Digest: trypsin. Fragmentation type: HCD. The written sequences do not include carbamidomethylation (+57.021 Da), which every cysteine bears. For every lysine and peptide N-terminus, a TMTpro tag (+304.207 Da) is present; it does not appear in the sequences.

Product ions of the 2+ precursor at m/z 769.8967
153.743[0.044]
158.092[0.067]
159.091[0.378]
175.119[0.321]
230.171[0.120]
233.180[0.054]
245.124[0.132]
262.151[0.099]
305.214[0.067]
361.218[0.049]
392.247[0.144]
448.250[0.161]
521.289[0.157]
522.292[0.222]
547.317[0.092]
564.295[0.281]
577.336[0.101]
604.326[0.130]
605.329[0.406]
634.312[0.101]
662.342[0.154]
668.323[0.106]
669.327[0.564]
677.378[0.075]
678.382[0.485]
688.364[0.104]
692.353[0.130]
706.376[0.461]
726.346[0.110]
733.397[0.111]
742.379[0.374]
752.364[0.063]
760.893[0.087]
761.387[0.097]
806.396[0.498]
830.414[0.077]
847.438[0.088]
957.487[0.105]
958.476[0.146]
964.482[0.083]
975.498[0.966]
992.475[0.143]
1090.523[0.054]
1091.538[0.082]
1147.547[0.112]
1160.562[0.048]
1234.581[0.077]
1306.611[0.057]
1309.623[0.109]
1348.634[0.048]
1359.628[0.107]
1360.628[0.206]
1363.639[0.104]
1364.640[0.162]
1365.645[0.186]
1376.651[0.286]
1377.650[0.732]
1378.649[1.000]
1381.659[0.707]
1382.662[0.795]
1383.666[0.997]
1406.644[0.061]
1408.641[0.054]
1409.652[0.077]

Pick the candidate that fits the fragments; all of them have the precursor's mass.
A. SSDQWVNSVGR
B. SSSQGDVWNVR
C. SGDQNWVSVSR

Best fit: C

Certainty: 0.99
Marked peaks: 975.498 y8 | 806.396 b5 | 159.091 immonium W | 175.119 y1 | 564.295 b3 | 448.250 y4 | 958.476 y8-NH3 | 392.247 b1 | 992.475 b6 | 245.124 y2-NH3 | 692.353 b4 | 1147.547 y10 | 733.397 y6 | 957.487 y8-H2O | 262.151 y2 | 761.387 precursor-NH3++ | 547.317 y5 | 847.438 y7 | 760.893 precursor-H2O++ | 964.482 a6 | 1091.538 b7 | 830.414 y7-NH3 | 158.092 y1-NH3 | 305.214 whole tag | 1090.523 y9 | 361.218 y3 | 1160.562 b8-H2O